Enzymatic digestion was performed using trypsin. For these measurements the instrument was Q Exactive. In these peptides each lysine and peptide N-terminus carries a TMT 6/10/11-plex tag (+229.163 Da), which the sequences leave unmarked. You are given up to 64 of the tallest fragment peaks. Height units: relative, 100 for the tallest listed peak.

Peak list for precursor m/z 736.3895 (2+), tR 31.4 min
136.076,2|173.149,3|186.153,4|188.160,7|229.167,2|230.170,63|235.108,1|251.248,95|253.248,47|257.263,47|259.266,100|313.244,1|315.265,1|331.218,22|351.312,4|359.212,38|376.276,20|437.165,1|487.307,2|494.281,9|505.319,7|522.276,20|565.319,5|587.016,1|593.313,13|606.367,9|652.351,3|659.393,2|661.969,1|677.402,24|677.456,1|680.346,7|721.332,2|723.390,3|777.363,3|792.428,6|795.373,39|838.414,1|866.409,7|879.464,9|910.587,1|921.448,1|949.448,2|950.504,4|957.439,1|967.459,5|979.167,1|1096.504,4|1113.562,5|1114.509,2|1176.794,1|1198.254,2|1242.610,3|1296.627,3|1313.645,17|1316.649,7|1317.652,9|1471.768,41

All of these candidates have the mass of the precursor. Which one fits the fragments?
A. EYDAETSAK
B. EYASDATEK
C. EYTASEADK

B fits best.

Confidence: firm
Peak identities:
y1: 376.276
y2: 505.319
y3: 606.367
y4: 677.402
y5: 792.428
y6: 879.464
y7: 950.504
y8: 1113.562
b1: 359.212
b2: 522.276
b3: 593.313
b4: 680.346
b5: 795.373
b6: 866.409
b7: 967.459
b8: 1096.504
y2-18: 487.307
y4-18: 659.393
b5-18: 777.363
b7-18: 949.448
a1: 331.218
a2: 494.281
a3: 565.319
a4: 652.351
a6: 838.414
prec: 1471.768
internal YASD: 437.165
immonium Y: 136.076
intact tag: 230.170